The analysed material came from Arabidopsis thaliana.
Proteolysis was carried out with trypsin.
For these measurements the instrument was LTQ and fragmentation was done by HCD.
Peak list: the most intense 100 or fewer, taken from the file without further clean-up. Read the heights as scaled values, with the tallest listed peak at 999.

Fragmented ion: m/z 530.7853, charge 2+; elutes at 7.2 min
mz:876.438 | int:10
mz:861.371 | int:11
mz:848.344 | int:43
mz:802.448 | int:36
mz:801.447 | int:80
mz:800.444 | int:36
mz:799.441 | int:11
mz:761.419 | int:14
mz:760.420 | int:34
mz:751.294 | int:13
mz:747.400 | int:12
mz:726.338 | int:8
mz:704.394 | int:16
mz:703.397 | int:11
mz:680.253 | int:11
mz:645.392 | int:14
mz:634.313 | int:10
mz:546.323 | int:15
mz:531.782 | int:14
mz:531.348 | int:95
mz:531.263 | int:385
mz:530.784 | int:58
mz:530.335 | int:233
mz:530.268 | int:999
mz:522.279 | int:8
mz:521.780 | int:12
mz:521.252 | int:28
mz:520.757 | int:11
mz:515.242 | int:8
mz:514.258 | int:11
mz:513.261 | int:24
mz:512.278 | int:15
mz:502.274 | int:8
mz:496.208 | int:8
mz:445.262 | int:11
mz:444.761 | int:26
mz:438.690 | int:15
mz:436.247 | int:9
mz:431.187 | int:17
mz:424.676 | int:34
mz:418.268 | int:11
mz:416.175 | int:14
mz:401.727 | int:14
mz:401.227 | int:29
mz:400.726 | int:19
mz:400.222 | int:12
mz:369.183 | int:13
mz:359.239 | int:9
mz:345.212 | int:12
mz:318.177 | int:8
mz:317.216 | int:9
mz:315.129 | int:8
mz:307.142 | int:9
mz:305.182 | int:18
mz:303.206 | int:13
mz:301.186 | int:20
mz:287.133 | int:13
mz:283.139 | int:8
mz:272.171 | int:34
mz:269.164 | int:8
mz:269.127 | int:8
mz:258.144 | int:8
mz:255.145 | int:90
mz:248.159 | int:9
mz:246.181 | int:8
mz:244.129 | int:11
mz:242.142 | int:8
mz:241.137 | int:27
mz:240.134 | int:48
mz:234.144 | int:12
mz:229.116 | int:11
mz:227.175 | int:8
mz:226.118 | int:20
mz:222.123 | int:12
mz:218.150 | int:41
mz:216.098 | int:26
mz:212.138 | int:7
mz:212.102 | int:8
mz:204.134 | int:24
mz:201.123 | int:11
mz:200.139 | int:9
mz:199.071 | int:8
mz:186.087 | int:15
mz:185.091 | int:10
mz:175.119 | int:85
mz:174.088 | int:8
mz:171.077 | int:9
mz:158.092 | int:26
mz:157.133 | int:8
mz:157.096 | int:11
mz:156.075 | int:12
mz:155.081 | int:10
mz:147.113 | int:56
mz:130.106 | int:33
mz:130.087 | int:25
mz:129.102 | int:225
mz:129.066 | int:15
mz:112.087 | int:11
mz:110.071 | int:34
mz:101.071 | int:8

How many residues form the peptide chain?
It contains 10 residues.

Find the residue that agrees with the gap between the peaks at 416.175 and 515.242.
The gap comes to 99.067. The residue that fits is valine (V), residue mass 99.068.

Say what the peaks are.
y1+ at 147.11, y2+ at 218.15, y3+ at 317.22, y4+ at 418.27, y5+ at 546.32, y6+ at 645.39, y7+ at 760.42, y8++ at 444.76, y9++ at 502.27, b4+ at 416.18, b5+ at 515.24, y1-H2O+ at 129.10, y1-NH3+ at 130.09, y2-H2O+ at 200.14, y2-NH3+ at 201.12, y8-NH3++ at 436.25, b3-H2O+ at 283.14, b7-H2O+ at 726.34, precursor-H2O++ at 521.78, precursor++ at 530.78, immonium Q at 101.07, y1-H2O+ 13C at 130.11, y8++ 13C at 445.26, precursor-H2O++ 13C at 522.28, y7+ 13C at 761.42

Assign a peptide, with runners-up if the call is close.
GDKDVQTVAK
Posterior probability: 99%